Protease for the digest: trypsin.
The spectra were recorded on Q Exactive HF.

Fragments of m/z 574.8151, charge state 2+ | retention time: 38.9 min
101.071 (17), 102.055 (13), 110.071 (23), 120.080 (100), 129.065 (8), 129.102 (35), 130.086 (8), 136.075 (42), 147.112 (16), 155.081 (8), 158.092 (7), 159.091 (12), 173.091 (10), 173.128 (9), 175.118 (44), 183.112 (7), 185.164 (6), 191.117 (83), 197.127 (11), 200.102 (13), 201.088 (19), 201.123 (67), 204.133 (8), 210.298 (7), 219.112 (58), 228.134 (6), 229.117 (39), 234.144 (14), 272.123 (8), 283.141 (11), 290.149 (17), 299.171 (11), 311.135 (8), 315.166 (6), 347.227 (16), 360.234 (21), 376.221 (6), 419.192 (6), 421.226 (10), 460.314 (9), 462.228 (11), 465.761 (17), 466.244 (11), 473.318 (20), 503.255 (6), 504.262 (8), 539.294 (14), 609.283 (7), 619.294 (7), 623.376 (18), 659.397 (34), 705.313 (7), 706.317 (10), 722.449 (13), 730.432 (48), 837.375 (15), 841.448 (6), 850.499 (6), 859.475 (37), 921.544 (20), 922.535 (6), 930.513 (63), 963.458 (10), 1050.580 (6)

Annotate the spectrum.
ion	m/z
y1	175.118
y3	360.234
y4	473.318
y5	659.397
y6	730.432
y7	859.475
y8	930.513
y8++	465.761
y9++	539.294
b2	219.112
b3	290.149
b4	419.192
y1-NH3	158.092
a2	191.117
int. AE-CO	173.091
int. AE	201.088
int. AEA	272.123
immonium E	102.055
immonium F	120.080
immonium W	159.091

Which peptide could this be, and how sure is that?
AFAEAWLGKR (99%)

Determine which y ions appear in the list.
y1, y3, y4, y5, y6, y7, y8 and y9.

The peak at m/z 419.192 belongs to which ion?
Identity of m/z 419.192: b4 - the first 4 residues (AFAE), charge 1+.